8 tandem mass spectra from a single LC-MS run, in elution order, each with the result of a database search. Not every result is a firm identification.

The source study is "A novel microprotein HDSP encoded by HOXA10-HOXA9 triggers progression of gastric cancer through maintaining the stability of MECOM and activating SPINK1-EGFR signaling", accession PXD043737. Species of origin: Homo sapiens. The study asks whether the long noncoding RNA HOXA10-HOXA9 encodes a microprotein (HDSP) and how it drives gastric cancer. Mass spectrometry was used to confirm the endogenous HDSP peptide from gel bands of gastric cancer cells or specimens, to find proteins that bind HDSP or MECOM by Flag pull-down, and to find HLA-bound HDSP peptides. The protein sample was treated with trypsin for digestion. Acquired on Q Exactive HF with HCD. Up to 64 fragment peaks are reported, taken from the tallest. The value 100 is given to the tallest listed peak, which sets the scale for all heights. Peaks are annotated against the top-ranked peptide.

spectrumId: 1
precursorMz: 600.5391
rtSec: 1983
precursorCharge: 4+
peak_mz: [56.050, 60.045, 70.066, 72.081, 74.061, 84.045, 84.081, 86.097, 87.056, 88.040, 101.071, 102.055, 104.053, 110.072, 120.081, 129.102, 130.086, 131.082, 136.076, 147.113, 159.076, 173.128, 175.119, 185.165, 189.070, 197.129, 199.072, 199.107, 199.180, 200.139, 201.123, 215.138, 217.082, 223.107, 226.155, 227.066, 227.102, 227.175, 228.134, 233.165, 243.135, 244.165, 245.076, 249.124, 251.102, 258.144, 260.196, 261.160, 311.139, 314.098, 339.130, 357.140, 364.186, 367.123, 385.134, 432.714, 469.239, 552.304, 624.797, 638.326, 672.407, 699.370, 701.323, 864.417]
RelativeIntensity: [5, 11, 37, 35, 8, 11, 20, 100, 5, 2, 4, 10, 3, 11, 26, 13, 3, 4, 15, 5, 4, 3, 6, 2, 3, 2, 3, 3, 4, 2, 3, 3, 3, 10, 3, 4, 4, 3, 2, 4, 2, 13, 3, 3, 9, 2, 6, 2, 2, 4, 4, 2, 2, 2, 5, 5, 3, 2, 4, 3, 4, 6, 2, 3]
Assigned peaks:
- 60.045: S immonium
- 70.066: P immonium
- 72.081: V immonium
- 74.061: y1 2+
- 84.045: Q-NH3 immonium
- 84.081: K-NH3 immonium
- 86.097: L/I immonium
- 87.056: N immonium
- 88.040: D immonium
- 101.071: Q immonium
- 110.072: H immonium
- 120.081: F immonium
- 129.102: y1-H2O
- 130.086: y1-NH3
- 131.082: internal SA-CO
- 136.076: Y immonium
- 147.113: y1
- 159.076: internal SA
- 173.128: internal LS-CO
- 201.123: internal LS
- 223.107: internal SY-CO
- 226.155: y2-H2O
- 233.165: internal FL-CO
- 244.165: y2
- 251.102: internal SY
- 258.144: internal SAV
- 261.160: internal FL
- 311.139: internal YF
- 624.797: y11 2+
- 701.323: b5
First choice: KYFDFLSSYSAVNQGHC[+71.0371]HPK, probability 60% / something unlisted, probability 40%

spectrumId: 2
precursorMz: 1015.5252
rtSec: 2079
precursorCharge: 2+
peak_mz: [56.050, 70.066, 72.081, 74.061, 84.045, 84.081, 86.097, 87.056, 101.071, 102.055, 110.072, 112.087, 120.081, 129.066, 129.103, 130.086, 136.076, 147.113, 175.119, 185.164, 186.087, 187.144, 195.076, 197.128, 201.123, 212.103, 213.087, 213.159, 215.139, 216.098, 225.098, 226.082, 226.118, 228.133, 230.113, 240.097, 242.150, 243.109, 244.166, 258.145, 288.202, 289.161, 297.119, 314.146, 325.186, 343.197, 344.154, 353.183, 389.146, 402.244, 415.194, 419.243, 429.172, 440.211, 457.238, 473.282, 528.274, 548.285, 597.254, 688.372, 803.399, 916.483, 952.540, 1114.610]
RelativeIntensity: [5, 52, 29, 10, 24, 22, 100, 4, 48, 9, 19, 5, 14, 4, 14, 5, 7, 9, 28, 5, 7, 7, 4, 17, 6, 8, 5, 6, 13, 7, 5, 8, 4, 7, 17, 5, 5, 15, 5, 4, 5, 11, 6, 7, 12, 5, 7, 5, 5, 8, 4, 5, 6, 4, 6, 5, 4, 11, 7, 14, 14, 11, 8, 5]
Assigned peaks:
- 72.081: V immonium
- 74.061: T immonium
- 84.045: Q-NH3 immonium
- 86.097: L/I immonium
- 87.056: N immonium
- 101.071: Q immonium
- 112.087: R-NH3 immonium
- 175.119: y1
- 187.144: a2
- 197.128: b2-H2O
- 215.139: b2
- 289.161: y2
- 314.146: internal QNA
- 325.186: b3-H2O
- 343.197: b3
- 344.154: internal TQN
- 389.146: internal DC[+71.0371]V
- 402.244: y3
- 415.194: internal TQNA
- 429.172: internal QNAD
- 440.211: b4-NH3
- 457.238: b4
- 473.282: y4
- 528.274: b5
- 688.372: y6
- 803.399: y7
- 916.483: y8
- 1114.610: y10
First choice: LTQNADC[+71.0371]VVVLDNTALNR, probability 99%

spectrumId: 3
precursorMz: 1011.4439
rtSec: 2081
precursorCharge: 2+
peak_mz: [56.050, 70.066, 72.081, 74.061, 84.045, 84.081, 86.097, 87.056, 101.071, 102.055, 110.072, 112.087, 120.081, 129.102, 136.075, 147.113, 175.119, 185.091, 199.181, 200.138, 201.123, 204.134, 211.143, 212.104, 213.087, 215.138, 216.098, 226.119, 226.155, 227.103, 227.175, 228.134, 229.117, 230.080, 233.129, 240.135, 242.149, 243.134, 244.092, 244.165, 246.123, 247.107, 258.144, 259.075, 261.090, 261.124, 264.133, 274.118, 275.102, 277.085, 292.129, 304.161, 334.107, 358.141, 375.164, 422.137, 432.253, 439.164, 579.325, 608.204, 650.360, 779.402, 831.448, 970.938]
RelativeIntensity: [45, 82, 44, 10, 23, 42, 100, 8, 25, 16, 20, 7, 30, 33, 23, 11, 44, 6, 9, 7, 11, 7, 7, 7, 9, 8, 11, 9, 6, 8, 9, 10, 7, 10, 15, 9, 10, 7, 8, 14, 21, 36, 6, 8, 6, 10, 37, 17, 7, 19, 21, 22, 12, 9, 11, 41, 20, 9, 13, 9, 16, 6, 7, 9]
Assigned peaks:
- 84.045: E-H2O immonium
- 84.081: K-NH3 immonium
- 86.097: L/I immonium
- 87.056: N immonium
- 101.071: a1
- 102.055: E immonium
- 112.087: R-NH3 immonium
- 120.081: F immonium
- 136.075: Y immonium
- 175.119: y1
- 264.133: a2
- 274.118: b2-H2O
- 275.102: b2-NH3
- 292.129: b2
- 304.161: y2
- 334.107: internal M[+15.9949]EG
- 375.164: b3-CH4SO
- 422.137: b3-NH3
- 432.253: y3
- 439.164: b3
- 579.325: y4
- 608.204: b5-NH3
- 650.360: y5
- 779.402: y6
First choice: QYM[+15.9949]EGFNDELEAFKER, probability 99%

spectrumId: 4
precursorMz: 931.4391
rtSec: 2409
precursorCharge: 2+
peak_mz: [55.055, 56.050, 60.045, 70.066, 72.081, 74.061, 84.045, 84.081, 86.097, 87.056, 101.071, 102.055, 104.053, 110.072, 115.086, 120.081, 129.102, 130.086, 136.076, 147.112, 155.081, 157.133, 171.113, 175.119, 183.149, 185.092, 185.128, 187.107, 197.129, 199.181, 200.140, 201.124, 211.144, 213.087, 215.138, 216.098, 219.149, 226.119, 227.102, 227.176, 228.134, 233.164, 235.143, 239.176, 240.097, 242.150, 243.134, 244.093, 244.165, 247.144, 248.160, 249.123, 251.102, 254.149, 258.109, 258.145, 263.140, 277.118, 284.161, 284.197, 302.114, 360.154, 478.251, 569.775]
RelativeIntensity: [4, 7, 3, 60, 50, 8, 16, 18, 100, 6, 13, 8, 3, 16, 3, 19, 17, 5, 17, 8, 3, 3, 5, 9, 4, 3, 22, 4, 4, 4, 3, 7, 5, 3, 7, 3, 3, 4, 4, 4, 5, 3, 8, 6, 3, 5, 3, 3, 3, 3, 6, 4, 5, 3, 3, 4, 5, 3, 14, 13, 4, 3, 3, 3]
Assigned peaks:
- 60.045: S immonium
- 70.066: P immonium
- 72.081: V immonium
- 74.061: T immonium
- 84.045: E-H2O immonium
- 84.081: K-NH3 immonium
- 86.097: L/I immonium
- 102.055: E immonium
- 104.053: M immonium
- 120.081: F immonium
- 129.102: y1-H2O
- 130.086: y1-NH3
- 136.076: Y immonium
- 147.112: y1
- 157.133: a2
- 171.113: internal AV
- 185.128: b2
- 197.129: internal IT-H2O
- 215.138: internal IT
- 235.143: internal VY-CO
- 248.160: y2
- 251.102: internal YS
- 263.140: internal VY
- 284.197: b3
- 360.154: internal PFD
- 478.251: y4
First choice: IAVYSC[+71.0371]PFDGM[+15.9949]ITETK, probability 90%

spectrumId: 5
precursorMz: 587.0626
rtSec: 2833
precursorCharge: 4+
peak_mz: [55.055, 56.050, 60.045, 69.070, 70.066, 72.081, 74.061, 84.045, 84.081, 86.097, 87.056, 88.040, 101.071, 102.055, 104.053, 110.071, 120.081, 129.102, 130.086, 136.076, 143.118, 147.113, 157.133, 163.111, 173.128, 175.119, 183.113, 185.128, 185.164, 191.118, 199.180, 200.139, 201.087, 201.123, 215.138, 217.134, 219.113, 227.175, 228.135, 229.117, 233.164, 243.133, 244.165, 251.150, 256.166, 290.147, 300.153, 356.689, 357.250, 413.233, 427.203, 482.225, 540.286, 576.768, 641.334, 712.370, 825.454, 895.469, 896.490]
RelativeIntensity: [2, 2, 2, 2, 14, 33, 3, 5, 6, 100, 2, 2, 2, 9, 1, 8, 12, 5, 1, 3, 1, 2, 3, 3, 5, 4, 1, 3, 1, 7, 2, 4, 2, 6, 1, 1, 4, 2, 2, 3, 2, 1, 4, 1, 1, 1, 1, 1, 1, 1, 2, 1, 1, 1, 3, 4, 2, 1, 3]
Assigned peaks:
- 60.045: S immonium
- 70.066: P immonium
- 72.081: V immonium
- 74.061: T immonium
- 84.045: E-H2O immonium
- 86.097: L/I immonium
- 88.040: D immonium
- 102.055: E immonium
- 110.071: H immonium
- 120.081: F immonium
- 157.133: internal AI-CO
- 173.128: a2
- 175.119: y1
- 183.113: b2-H2O
- 185.128: internal AI
- 191.118: internal FA-CO
- 201.087: internal AE
- 201.123: b2
- 215.138: internal TL
- 219.113: internal FA
- 229.117: internal EV
- 251.150: internal LH
- 256.166: internal AIA
- 290.147: y2
- 300.153: internal AEV
- 356.689: y6 2+
- 413.233: y7 2+
- 427.203: y3
- 482.225: internal PPSAE
- 540.286: y4
- 641.334: y5
- 712.370: y6
- 825.454: y7
- 895.469: y17 2+
- 896.490: y8
First choice: LSFAHPPSAEVEAIALATLHDR, probability 90%

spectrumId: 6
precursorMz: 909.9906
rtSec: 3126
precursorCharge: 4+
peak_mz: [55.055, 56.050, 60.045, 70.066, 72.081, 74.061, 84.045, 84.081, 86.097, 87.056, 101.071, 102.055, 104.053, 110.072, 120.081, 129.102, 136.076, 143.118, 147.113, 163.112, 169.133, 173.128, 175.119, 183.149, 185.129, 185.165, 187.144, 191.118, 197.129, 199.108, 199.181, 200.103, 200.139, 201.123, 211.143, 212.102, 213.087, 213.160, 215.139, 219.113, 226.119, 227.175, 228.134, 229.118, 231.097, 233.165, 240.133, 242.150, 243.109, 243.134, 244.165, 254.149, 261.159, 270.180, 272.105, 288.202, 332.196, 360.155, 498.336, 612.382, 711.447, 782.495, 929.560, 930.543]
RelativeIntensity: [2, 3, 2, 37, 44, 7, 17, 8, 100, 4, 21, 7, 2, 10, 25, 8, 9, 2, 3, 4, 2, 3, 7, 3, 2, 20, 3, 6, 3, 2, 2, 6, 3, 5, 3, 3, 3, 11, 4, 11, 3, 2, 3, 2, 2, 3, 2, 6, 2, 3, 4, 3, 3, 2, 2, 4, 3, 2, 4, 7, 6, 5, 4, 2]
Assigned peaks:
- 70.066: P immonium
- 72.081: V immonium
- 74.061: T immonium
- 84.045: E-H2O immonium
- 86.097: L/I immonium
- 87.056: N immonium
- 101.071: Q immonium
- 102.055: E immonium
- 104.053: M immonium
- 110.072: H immonium
- 120.081: F immonium
- 175.119: y1
- 183.149: internal PL-CO
- 185.129: internal AL
- 185.165: a2
- 187.144: internal TL-CO
- 191.118: internal AF-CO
- 197.129: internal TL-H2O
- 199.181: internal LL-CO
- 200.103: internal AQ
- 200.139: internal IN-CO
- 201.123: internal EV-CO
- 211.143: internal PL
- 212.102: internal NP
- 213.160: b2
- 215.139: internal TL
- 219.113: internal AF
- 226.119: internal PQ
- 227.175: internal LL
- 228.134: internal IN
- 229.118: internal EV
- 243.109: internal QN
- 243.134: internal LE
- 270.180: b3
- 288.202: y2
- 498.336: y4
- 612.382: y5
- 711.447: y6
- 782.495: y7
- 929.560: y8
First choice: VIGTLEEVHM[+15.9949]PQNGINHPGITALAQAFAVNPLLR, probability 90%

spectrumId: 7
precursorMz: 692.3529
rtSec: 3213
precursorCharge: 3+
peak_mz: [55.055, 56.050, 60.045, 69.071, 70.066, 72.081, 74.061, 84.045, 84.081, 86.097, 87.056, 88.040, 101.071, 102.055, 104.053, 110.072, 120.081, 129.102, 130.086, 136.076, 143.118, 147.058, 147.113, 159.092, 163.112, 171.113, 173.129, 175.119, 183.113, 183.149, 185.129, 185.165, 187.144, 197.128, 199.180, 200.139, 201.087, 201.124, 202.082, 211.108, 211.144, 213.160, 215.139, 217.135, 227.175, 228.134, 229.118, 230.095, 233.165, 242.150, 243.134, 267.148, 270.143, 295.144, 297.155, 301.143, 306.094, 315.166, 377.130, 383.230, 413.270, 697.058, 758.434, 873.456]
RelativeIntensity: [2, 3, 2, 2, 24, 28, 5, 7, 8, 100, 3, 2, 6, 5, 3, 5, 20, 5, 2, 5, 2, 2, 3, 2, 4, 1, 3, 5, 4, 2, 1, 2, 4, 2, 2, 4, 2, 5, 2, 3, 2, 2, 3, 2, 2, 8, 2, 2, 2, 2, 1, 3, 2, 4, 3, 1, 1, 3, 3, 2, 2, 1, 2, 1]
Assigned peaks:
- 60.045: S immonium
- 72.081: V immonium
- 86.097: L/I immonium
- 87.056: N immonium
- 88.040: D immonium
- 104.053: M immonium
- 110.072: H immonium
- 136.076: Y immonium
- 159.092: W immonium
- 173.129: internal SL-CO
- 175.119: y1
- 183.113: internal SL-H2O
- 185.129: internal AI
- 185.165: internal LV-CO
- 200.139: a2
- 201.124: internal SL
- 202.082: internal NS
- 211.108: b2-NH3
- 213.160: internal LV
- 228.134: b2
- 297.155: b3-H2O
- 306.094: internal C[+71.0371]M
- 315.166: b3
- 377.130: internal C[+71.0371]MA
- 758.434: y6
- 873.456: y7
First choice: LNSLC[+71.0371]MAWLVDHVYAIR, probability 90%

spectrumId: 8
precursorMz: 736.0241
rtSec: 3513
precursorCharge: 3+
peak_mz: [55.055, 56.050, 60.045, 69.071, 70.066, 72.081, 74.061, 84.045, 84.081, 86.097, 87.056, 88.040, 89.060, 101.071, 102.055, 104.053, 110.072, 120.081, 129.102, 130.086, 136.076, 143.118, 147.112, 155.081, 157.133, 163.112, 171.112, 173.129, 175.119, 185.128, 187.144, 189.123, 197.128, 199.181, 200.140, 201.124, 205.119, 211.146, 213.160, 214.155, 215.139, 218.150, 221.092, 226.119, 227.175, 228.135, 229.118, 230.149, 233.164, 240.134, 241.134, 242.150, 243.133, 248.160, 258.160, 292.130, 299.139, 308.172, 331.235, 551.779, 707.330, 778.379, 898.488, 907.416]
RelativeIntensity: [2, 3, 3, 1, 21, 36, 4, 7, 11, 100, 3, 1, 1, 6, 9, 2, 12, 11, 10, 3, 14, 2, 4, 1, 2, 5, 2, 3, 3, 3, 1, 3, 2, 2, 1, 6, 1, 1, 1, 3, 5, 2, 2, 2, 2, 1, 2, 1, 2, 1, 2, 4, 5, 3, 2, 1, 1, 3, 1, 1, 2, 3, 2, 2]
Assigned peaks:
- 60.045: S immonium
- 74.061: y1 2+
- 84.045: E-H2O immonium
- 84.081: K-NH3 immonium
- 86.097: L/I immonium
- 88.040: D immonium
- 101.071: a1
- 102.055: E immonium
- 120.081: F immonium
- 129.102: y1-H2O
- 130.086: y1-NH3
- 136.076: Y immonium
- 147.112: y1
- 157.133: internal AL-CO
- 185.128: internal AL
- 187.144: internal TI-CO
- 197.128: internal TI-H2O
- 200.140: y2-H2O
- 201.124: y2-NH3
- 214.155: a2
- 215.139: internal TI
- 218.150: y2
- 221.092: internal YG
- 229.118: internal DL
- 242.150: b2
- 243.133: internal LE
- 292.130: internal YGA
- 331.235: y3
- 707.330: y6
- 778.379: y7
- 907.416: y8
First choice: QIFETIYYGALEASC[+71.0371]DLAK, probability 90%